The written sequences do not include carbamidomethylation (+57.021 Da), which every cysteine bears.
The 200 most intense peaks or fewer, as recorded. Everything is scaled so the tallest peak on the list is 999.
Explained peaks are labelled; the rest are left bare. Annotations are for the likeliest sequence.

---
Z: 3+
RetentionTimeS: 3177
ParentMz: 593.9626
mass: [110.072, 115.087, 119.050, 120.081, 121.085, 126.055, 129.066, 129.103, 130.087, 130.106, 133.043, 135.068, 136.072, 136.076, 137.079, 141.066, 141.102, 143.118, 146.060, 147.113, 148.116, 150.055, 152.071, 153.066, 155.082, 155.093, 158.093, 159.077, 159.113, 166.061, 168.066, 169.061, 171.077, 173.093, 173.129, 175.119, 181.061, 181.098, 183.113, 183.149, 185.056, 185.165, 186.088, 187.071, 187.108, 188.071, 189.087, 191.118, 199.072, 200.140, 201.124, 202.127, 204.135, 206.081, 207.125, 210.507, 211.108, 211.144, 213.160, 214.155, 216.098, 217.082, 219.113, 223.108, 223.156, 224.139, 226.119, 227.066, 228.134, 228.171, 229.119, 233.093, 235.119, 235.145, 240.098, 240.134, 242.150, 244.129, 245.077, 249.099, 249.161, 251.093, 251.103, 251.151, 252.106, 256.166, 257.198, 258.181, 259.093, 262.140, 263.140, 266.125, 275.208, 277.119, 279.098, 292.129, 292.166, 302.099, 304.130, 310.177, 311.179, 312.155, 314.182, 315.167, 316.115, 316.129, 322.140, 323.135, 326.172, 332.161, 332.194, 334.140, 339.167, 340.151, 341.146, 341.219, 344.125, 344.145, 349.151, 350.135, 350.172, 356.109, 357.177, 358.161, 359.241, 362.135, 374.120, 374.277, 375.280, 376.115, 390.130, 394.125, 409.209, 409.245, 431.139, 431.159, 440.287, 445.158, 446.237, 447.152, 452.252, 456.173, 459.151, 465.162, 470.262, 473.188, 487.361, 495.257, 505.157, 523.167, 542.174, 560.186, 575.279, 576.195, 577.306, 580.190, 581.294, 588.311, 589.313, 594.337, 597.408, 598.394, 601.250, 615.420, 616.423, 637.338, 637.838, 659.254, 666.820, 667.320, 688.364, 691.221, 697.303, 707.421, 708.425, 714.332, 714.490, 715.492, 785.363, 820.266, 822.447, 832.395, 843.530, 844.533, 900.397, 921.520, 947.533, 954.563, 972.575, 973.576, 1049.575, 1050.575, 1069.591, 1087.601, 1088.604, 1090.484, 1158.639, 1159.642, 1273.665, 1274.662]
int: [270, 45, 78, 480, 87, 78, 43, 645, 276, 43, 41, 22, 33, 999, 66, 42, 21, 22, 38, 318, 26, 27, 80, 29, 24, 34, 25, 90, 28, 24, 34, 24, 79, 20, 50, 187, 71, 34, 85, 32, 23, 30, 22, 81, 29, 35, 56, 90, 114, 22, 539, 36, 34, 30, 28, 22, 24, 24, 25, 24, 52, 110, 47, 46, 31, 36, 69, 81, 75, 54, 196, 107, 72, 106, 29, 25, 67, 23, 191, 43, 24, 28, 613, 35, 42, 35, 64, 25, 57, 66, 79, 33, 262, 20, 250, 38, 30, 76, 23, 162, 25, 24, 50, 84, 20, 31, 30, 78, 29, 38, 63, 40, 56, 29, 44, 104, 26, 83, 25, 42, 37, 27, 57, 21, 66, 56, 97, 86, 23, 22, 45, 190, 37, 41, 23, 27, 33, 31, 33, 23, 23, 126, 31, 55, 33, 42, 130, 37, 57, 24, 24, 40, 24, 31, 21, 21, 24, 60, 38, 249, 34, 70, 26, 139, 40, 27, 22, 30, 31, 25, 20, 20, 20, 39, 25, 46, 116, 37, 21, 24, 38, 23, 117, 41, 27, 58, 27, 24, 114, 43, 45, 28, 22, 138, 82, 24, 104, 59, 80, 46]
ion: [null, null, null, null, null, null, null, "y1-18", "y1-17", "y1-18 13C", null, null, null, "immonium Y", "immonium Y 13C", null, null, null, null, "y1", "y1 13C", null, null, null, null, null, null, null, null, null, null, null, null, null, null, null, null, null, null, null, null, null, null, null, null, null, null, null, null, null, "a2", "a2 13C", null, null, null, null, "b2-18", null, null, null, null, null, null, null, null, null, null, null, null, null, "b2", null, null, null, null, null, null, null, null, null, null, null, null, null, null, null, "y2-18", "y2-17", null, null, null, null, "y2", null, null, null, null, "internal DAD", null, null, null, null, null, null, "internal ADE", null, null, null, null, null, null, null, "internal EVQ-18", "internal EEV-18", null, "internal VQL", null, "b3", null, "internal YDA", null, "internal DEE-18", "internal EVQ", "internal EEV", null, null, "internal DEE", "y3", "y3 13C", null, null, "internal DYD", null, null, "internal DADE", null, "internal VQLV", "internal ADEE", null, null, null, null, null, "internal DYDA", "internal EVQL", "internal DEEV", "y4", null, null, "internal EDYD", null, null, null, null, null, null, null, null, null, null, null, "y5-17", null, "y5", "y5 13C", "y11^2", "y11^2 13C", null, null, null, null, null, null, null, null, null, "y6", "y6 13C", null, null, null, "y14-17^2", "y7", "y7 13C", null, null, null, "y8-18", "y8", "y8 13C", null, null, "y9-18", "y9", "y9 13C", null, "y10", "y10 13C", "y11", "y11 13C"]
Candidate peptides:
1) VEDYDADEEVQLVKK | firm, 99%
Modifications: none
Calculated mass: 1778.8574 Da
Intensity explained: 43%
Backbone bonds with an ion: 13 of 14
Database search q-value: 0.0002
Taxon: Mus musculus

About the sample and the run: Source organism: Mus musculus. Sample details: strain: C57BL/6J; material: isolated lung alveolar type 2 cells; genotype: Sftpc I73T knock-in with Emc3 deletion in AT2 cells (I73T/CreERT;Emc3 flox/flox). The protease used was trypsin. Instrument: Q Exactive HF; fragmentation: HCD.